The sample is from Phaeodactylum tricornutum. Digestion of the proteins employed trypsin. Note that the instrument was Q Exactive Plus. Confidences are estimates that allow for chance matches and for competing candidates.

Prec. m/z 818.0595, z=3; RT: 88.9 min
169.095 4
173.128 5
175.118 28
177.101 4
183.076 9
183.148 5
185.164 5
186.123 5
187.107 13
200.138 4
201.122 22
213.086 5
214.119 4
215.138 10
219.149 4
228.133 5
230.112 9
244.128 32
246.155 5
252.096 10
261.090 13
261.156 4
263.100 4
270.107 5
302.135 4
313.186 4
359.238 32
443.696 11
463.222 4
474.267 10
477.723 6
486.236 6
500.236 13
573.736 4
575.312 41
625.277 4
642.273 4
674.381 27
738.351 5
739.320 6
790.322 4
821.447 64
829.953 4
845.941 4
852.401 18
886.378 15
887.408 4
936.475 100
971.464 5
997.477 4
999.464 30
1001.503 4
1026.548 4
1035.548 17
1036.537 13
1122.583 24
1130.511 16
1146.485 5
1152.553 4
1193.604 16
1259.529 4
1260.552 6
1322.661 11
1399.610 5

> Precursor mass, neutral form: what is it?
2451.157 Da = 3 × (m/z − 1.00728).

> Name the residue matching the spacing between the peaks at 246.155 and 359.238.
The observed gap, 113.083, agrees with the residue mass of leucine or isoleucine (L/I), 113.084.

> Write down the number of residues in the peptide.
Length: 21 residues.

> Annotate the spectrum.
169.10	internal SV-H2O
173.13	internal VT-CO
175.12	y1
183.15	a2
187.11	internal SV
201.12	internal VT
246.16	y2
261.09	internal ME
263.10	internal DF
302.14	internal SVD
359.24	y3
463.22	b4
474.27	y4
500.24	b8^2
575.31	y5
674.38	y6
738.35	b6
821.45	y7
852.40	b7
936.48	y8
971.46	a8
999.46	b8
1035.55	y9
1122.58	y10
1130.51	b9
1193.60	y11
1259.53	b10
1322.66	y12
1399.61	b12-H2O

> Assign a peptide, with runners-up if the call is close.
IPHDFQNFMEASVDFVTDIAR (prob. 0.99)

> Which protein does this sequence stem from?
ATP synthase subunit a, chloroplastic (atpI, A0A6B9XQW9), residues 61 to 81.

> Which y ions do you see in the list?
y1, y2, y3, y4, y5, y6, y7, y8, y9, y10, y11 and y12.

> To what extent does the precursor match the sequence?
The calculated value is m/z 818.0582, and the resulting error is +1.5 ppm.

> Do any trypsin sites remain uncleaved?
No missed sites.